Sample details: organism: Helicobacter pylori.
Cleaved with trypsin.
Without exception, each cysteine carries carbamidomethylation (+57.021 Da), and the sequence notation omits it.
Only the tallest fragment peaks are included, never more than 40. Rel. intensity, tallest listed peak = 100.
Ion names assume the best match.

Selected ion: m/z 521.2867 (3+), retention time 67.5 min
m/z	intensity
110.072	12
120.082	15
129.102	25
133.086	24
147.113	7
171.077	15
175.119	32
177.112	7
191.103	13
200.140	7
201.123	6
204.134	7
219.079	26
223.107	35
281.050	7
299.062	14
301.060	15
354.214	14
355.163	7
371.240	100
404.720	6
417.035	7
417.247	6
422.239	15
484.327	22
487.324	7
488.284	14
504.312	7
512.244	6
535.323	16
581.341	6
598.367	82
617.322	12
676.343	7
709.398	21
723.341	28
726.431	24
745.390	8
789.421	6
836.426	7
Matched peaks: 175.119 = y_1, 371.240 = y_3, 484.327 = y_4, 598.367 = y_5, 726.431 = y_6, 201.123 = b_2, 512.244 = b_5, 723.341 = b_7, 836.426 = b_8, 354.214 = y_3-NH3, 581.341 = y_5-NH3, 709.398 = y_6-NH3, 110.072 = imm H
Putative IDs:
  LSSHSPNLQNIPVR - high, 99%
Monoisotopic mass: 1560.8372 Da
Matched intensity: 52%
Backbone bonds with an ion: 8 of 13
Source protein: DNA polymerase I (polA, P56105)
Location: 634-647
Taxon: Helicobacter pylori